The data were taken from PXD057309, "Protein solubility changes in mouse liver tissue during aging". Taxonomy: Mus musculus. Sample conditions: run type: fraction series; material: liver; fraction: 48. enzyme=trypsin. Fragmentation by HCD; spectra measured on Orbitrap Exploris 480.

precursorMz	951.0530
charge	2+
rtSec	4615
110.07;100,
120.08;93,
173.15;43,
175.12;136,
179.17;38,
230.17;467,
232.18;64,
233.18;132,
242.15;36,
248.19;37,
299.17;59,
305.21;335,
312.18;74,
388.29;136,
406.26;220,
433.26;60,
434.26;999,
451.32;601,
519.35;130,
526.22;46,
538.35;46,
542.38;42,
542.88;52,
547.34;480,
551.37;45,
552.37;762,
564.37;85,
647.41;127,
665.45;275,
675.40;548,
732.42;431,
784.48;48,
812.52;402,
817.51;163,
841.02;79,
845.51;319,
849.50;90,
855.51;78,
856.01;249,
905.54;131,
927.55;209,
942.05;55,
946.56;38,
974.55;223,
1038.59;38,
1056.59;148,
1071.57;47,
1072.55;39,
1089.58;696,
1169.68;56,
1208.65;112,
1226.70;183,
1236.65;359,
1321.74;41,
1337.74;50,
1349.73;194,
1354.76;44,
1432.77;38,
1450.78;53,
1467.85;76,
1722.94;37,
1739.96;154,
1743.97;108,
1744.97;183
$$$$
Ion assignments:
mz,ion
451.32,y1 +K(tmtpro)
552.37,y2 +T
665.45,y3 +I
812.52,y4 +F
927.55,y5 +D
1056.59,y6 +E
1169.68,y7 +L
1226.70,y8 +G
1354.76,y9 +Q
1467.85,y10 +L
434.26,b1 +(tmtpro)-E
547.34,b2 +L
675.40,b3 +Q
732.42,b4 +G
845.51,b5 +L
974.55,b6 +E
1089.58,b7 +D
1236.65,b8 +F
1349.73,b9 +I
1450.78,b10 +T
1038.59,y6-H2O
1337.74,y9-NH3
1071.57,b7-H2O
1072.55,b7-NH3
1432.77,b10-H2O
406.26,a1
519.35,a2
647.41,a3
817.51,a5
946.56,a6
1208.65,a8
1321.74,a9
942.05,precursor-H2O++
242.15,int LQ
299.17,int LQG
120.08,imm F
305.21,tag ion
Putative IDs:
- (tmtpro)-ELQGLEDFITK(tmtpro) 99%
Molecular formula: C74[13C]14H143N15[15N]4O26; Theoretical neutral mass: 1900.0803 Da; Bonds covered: 10 of 10; Measured neutral mass: 1900.091 Da; Order not fixed by the main ion series: none